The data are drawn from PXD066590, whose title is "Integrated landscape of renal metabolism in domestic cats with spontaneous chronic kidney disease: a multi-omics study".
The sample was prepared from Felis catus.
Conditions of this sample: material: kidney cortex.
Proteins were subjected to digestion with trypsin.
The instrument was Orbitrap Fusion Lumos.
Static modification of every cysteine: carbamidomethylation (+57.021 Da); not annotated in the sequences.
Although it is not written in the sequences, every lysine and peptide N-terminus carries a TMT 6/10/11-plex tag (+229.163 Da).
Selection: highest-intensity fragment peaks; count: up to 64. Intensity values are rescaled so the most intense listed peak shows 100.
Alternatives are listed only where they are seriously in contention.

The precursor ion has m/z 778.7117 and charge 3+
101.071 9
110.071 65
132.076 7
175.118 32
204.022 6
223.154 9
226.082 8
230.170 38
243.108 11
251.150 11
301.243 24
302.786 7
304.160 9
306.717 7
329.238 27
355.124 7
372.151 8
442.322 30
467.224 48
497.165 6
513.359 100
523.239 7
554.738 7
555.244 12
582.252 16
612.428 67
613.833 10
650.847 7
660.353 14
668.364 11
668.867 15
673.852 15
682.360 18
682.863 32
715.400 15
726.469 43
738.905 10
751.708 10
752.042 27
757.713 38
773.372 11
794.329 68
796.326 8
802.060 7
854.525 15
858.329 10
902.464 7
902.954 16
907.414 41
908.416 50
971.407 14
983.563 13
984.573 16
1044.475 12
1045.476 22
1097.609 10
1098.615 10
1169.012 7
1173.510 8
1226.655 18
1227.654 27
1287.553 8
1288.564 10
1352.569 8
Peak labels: y1 +R (175.118); y2 +E (304.160); y3 +Y (467.224); y4 +D (582.252); y6 +M[Oxidation]E (858.329); y7 +L (971.407); y8^2 +H (554.738); b1 +V (329.238); b2 +L (442.322); b3 +A (513.359); b4 +V (612.428); b5 +N (726.469); b6 +Q (854.525); b7 +E (983.563); b8 +N (1097.609); b9 +E (1226.655); b10^2 +H (682.360); b11^2 +L (738.905); y6-CH4SO (794.329); y7-CH4SO (907.414); y8-CH4SO (1044.475); y9-CH4SO (1173.510); y10-CH4SO (1287.553); y12-NH3^2 (796.326); b10-NH3^2 (673.852); a1 (301.243); int(HL-CO) (223.154); int(NQ) (243.108); int(HL) (251.150); int(NQE) (372.151); imm. Q (101.071); imm. H (110.071); whole tag (230.170); b8+i (1098.615); b9+i (1227.654); y10-CH4SO+i (1288.564)
Best candidate: VLAVNQENEHLM[Oxidation]EDYER [0.99]
Elemental formula: C96[13C]4H157N26[15N]O35S
Share of listed intensity explained: 69%
Cleavages seen: 15 of 16
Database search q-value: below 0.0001
Species: Felis catus